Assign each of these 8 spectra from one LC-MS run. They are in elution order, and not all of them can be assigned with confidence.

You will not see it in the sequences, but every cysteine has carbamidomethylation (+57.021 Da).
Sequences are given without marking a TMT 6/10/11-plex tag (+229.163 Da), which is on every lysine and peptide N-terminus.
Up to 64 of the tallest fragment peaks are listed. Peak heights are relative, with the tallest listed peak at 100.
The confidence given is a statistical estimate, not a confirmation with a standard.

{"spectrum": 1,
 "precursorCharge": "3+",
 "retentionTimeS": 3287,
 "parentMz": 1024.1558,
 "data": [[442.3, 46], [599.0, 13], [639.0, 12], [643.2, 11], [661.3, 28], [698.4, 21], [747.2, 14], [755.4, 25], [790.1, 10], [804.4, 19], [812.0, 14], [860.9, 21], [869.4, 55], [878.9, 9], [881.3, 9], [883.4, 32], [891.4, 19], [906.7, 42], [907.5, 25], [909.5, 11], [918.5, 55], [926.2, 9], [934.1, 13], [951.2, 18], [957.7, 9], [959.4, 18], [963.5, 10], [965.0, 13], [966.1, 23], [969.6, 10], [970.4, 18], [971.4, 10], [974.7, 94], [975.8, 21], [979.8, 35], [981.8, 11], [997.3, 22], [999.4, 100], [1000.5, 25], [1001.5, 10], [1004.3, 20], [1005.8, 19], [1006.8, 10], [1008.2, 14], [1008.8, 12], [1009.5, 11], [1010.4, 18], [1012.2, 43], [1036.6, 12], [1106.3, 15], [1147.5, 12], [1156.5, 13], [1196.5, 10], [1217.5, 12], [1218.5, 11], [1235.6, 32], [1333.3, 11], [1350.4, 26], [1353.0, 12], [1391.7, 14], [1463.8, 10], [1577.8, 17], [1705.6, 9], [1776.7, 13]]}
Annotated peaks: 661.3: y5; 790.1: y6; 891.4: y7; 1106.3: y9; 1235.6: y10; 1350.4: y11; 1463.8: y12; 1577.8: y13; 1705.6: y14; 1776.7: y15; 997.3: y17(2+); 804.4: b10(2+); 860.9: b11(2+); 918.5: b12(2+); 1391.7: b20(2+); 643.2: y5-H2O; 1217.5: y10-H2O; 1036.6: y18-H2O(2+); 883.4: b4-H3PO4; 963.5: b4-H2O; 442.3: b4-H3PO4(2+); 599.0: b7-H3PO4(2+); 698.4: b9-H3PO4(2+); 755.4: b10-H3PO4(2+); 812.0: b11-H3PO4(2+); 869.4: b12-H3PO4(2+); 909.5: b12-H2O(2+); 934.1: b13-H3PO4(2+); 1218.5: y10-H2O 13C
Suggested sequence: IKNS[Phospho]PSEAQNLDENTTEGWENR
How sure: very strong
Mods: phosphorylation on S4
Share of listed intensity explained: 45%
Residues the ladder does not order: I1-P5, S6-E7, N14-T15, G18-E20, N21-R22

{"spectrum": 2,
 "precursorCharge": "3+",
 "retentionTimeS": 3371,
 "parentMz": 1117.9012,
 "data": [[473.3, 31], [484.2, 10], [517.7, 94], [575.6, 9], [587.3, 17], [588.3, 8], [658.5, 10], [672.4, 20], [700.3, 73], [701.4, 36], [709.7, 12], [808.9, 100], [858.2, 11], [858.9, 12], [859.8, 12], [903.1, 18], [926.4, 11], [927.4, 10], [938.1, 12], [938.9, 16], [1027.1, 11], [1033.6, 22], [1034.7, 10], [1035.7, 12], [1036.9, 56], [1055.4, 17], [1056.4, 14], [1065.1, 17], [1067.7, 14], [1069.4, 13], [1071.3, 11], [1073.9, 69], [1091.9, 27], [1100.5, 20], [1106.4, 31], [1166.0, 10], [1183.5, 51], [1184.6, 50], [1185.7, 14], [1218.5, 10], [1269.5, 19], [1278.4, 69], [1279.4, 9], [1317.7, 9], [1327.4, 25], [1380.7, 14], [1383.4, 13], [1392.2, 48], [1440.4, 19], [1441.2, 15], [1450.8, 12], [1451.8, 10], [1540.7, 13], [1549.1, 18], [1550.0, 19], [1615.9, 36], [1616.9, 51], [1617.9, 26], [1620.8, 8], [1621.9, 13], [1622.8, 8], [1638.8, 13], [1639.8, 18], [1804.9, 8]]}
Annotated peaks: 1033.6: y5; 1616.9: y10; 1036.9: y15(2+); 1278.4: y19(2+); 1383.4: y21(2+); 1440.4: y22(2+); 473.3: b3; 587.3: b4; 700.3: b5; 926.4: b7; 1055.4: b8; 1183.5: b9; 1450.8: b12; 1638.8: b14; 1615.9: y11-H3PO4; 938.1: y14-H3PO4(2+); 1317.7: y20-H2O(2+); 1620.8: b14-H2O; 672.4: a5; 658.5: y7(2+) or y14(3+); 808.9: y10(2+) or y11-H3PO4(2+); 588.3: b4 13C; 701.4: b5 13C; 1034.7: y5 13C; 1451.8: b12 13C; 1617.9: y10 13C
Suggested sequence: AGDNIPEEQPVASTPTTVS[Phospho]DGENKK
How sure: weak
Alternatives: AGDNIPEEQPVASTPTT[Phospho]VSDGENKK [very weak]; AGDNIPEEQPVASTPT[Phospho]TVSDGENKK [very weak]; AGDNIPEEQPVAST[Phospho]PTTVSDGENKK [very weak]
Too few site-determining ions to place the modification firmly.

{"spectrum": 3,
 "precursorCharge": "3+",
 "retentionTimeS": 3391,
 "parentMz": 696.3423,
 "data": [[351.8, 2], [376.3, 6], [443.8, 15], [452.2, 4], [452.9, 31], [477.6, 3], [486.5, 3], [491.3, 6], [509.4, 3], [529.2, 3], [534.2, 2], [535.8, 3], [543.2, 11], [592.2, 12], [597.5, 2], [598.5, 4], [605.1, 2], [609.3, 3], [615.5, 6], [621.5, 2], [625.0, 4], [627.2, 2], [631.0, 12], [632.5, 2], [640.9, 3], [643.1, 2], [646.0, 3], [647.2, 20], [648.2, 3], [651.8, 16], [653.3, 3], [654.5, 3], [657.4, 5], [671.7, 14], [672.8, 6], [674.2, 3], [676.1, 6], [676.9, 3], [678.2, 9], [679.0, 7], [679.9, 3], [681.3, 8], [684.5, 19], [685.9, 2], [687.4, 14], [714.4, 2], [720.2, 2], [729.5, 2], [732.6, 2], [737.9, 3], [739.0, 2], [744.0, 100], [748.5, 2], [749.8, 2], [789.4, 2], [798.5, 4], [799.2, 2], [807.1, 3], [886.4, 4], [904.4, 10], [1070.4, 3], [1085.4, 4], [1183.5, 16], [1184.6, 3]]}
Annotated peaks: 376.3: y1; 491.3: y2; 904.4: y6; 452.9: y6(2+); 509.4: y7(2+); 615.5: y9(2+); 1070.4: b7; 1183.5: b8; 684.5: b10(2+); 789.4: y5-H2O; 543.2: b8-H3PO4(2+); 592.2: y3 or b8(2+); 1184.6: b8 13C
Suggested sequence: LTS[Phospho]SCPDLPSQTDK
How sure: weak
Alternatives: LTSS[Phospho]CPDLPSQTDK [very weak]; LT[Phospho]SSCPDLPSQTDK [very weak]
Too few site-determining ions to place the modification firmly.

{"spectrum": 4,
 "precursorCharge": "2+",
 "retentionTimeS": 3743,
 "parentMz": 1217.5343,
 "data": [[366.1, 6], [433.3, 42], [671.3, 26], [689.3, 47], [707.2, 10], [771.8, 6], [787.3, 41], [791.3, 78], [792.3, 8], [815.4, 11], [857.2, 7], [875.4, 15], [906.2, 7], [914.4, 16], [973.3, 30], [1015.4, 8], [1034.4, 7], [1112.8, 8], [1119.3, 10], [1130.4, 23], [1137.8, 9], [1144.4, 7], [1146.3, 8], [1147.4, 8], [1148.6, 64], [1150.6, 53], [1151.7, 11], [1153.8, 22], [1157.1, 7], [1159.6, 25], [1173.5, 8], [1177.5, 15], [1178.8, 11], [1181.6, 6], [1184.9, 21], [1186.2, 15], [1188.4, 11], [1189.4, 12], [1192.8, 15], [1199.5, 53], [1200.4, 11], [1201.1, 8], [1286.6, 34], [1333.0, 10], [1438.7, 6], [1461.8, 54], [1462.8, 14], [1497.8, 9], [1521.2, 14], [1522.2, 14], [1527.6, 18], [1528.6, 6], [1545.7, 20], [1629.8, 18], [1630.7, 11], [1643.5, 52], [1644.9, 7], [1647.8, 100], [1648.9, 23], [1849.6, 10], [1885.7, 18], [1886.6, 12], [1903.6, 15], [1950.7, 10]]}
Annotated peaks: 433.3: y2; 791.3: y5; 906.2: y6; 1034.4: y7; 1148.6: y8; 1461.8: y11; 1647.8: y12; 1849.6: y14; 1950.7: y15; 787.3: b5; 973.3: b6; 1286.6: b9; 1643.5: b12; 1629.8: y12-H2O; 815.4: y12-H2O(2+); 689.3: b5-H3PO4; 875.4: b6-H3PO4; 1188.4: b9-H3PO4; 1545.7: b12-H3PO4; 792.3: y5 13C; 1462.8: y11 13C; 1630.7: y12-H2O 13C; 1648.9: y12 13C
Suggested sequence: S[Phospho]STSDWPTDNQDGWDGK
How sure: weak
Alternatives: SS[Phospho]TSDWPTDNQDGWDGK [very weak]; SSTS[Phospho]DWPTDNQDGWDGK [very weak]; SST[Phospho]SDWPTDNQDGWDGK [very weak]
Too few site-determining ions to place the modification firmly.

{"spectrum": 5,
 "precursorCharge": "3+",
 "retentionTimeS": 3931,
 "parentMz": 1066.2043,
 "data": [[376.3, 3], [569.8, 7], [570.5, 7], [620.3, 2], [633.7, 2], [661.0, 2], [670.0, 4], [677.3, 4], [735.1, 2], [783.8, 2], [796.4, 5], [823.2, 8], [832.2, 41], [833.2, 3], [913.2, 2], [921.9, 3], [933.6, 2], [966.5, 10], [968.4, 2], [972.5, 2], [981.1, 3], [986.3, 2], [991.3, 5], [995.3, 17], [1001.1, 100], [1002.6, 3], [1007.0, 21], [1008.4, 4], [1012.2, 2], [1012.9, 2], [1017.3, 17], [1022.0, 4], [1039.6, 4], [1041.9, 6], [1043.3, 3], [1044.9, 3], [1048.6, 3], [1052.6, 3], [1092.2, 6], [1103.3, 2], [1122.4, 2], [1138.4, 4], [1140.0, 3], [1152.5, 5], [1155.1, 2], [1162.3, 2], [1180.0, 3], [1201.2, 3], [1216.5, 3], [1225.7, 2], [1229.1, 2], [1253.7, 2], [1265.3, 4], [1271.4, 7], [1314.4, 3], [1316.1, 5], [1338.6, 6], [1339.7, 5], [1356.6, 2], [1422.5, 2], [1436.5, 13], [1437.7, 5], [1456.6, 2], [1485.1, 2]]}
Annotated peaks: 376.3: y1; 796.4: y5; 832.2: y11(2+); 972.5: y13(2+); 966.5: y21(3+); 1138.4: b8; 569.8: b8(2+); 1253.7: b9; 981.1: y14-H3PO4(2+); 1436.5: b11-H3PO4; 1265.3: b19-H3PO4(2+)
Suggested sequence: AASS[Phospho]DQLRDNS[Phospho]PPPAFKPEPPK
How sure: weak
Alternatives: AAS[Phospho]SDQLRDNS[Phospho]PPPAFKPEPPK [weak]
Too few site-determining ions to place the modification firmly.

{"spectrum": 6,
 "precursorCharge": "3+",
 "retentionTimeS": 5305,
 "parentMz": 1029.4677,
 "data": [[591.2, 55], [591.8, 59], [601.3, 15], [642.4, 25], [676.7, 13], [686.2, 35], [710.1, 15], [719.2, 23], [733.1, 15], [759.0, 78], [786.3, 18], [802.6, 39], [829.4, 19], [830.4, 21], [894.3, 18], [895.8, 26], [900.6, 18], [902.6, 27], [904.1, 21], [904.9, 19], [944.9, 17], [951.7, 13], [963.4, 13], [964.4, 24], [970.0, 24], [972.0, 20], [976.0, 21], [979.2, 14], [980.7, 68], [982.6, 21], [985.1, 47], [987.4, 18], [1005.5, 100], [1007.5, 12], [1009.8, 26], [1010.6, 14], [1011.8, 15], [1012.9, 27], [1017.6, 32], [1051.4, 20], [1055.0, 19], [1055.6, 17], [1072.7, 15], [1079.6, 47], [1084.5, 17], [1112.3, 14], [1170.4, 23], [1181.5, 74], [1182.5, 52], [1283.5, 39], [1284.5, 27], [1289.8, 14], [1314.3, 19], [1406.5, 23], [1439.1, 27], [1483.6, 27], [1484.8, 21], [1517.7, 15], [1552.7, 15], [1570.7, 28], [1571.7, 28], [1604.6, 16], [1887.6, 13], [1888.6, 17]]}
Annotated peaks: 686.2: y6; 987.4: y9; 1084.5: y10; 1181.5: y11; 591.8: y11(2+); 759.0: y14(2+); 802.6: y15(2+); 902.6: y17(2+); 894.3: b6; 1170.4: b8; 1283.5: b9; 642.4: b9(2+); 1483.6: b11; 1570.7: b12; 1552.7: b12-H2O; 710.1: y14-H3PO4(2+) or y13(2+); 1182.5: y11 13C; 1284.5: b9 13C; 1484.8: b11 13C; 1571.7: b12 13C
Suggested sequence: NSNM[Oxidation]SDEFISLSPGT[Phospho]PPSTLSSSSYR
How sure: moderate
Alternatives: NSNM[Oxidation]SDEFISLS[Phospho]PGTPPSTLSSSSYR [very weak]
Too few site-determining ions to place the modification firmly.

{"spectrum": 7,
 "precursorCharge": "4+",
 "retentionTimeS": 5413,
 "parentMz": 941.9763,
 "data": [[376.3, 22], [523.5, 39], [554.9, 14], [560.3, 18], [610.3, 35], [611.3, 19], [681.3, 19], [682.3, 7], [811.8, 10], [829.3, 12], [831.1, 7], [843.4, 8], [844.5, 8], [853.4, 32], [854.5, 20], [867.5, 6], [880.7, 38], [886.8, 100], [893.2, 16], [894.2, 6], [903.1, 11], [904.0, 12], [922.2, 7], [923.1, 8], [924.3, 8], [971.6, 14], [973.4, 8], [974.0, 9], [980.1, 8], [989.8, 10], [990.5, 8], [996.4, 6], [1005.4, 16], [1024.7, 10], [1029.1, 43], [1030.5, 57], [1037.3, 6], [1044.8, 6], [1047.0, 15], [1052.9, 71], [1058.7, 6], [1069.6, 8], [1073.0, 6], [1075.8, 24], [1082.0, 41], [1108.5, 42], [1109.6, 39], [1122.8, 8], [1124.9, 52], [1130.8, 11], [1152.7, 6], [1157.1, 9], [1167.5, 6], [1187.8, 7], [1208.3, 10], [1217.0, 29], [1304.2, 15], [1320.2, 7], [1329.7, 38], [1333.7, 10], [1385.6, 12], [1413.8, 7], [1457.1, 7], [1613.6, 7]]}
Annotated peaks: 376.3: y1; 523.5: y2; 610.3: y3; 681.3: y4; 867.5: y6; 996.4: y7; 1052.9: y16(2+); 1217.0: y19(2+); 811.8: y19(3+); 971.6: y24(3+); 560.3: b3; 853.4: b6; 1108.5: b9; 554.9: b9(2+); 1333.7: b11; 973.4: b16(2+); 1030.5: b17(2+); 1304.2: b22(2+); 1385.6: b23(2+); 1167.5: y19-H3PO4(2+); 1320.2: y21-H2O(2+); 1187.8: b10-H2O; 1157.1: b20-H3PO4(2+); 886.8: y21(3+) or b15-H2O(2+); 682.3: y4 13C; 854.5: b6 13C
Suggested sequence: TQTPPVSPAPQPTEERLPSS[Phospho]PVYEDAASFK
How sure: moderate
Alternatives: TQTPPVSPAPQPTEERLPS[Phospho]SPVYEDAASFK [very weak]
Too few site-determining ions to place the modification firmly.

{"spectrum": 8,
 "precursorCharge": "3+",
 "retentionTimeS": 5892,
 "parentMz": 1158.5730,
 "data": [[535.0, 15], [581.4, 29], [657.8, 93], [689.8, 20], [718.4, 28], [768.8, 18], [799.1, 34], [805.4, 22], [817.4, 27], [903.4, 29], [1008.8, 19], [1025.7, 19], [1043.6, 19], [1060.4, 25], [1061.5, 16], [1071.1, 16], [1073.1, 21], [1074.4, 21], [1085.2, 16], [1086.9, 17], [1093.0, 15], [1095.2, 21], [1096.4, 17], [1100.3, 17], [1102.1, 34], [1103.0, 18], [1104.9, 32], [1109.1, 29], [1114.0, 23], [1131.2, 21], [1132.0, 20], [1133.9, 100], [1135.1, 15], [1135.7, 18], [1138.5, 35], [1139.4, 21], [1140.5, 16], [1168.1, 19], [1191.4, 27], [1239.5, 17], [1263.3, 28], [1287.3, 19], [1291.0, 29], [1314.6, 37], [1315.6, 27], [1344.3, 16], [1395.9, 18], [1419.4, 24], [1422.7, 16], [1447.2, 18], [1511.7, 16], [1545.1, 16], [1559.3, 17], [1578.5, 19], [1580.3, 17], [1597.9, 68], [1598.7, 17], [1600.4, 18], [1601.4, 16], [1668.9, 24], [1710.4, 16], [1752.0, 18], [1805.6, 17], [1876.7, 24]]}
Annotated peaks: 581.4: y5; 718.4: y6; 817.4: y7; 1314.6: y12; 657.8: y12(2+); 1597.9: y15; 799.1: y15(2+); 1668.9: y16; 1876.7: b15; 1114.0: y21-H3PO4(2+); 903.4: b7-NH3 or b14(2+); 1447.2: b25(2+) or b26-H3PO4(2+); 1545.1: b27(2+) or b28-H3PO4(2+); 1315.6: y12 13C; 1598.7: y15 13C
Suggested sequence: SSSSQTLTQFDS[Phospho]NIAPADPDTAIVHPVPIR
How sure: weak
Alternatives: SSSSQT[Phospho]LTQFDSNIAPADPDTAIVHPVPIR [very weak]; SSSSQTLT[Phospho]QFDSNIAPADPDTAIVHPVPIR [very weak]
Too few site-determining ions to place the modification firmly.

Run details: The specimen is from Homo sapiens. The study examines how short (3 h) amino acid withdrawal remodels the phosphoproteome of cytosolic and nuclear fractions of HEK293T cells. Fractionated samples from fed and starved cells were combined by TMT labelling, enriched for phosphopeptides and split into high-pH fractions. Experimental condition: strain: HEK293T; material: cells; extract: phosphopeptide enrichment (Fe-NTA); fraction: 5. Enzyme: trypsin. The instrument was Orbitrap Fusion Lumos, and the fragmentation method was CID. Fragment m/z values are accurate only to about 0.5.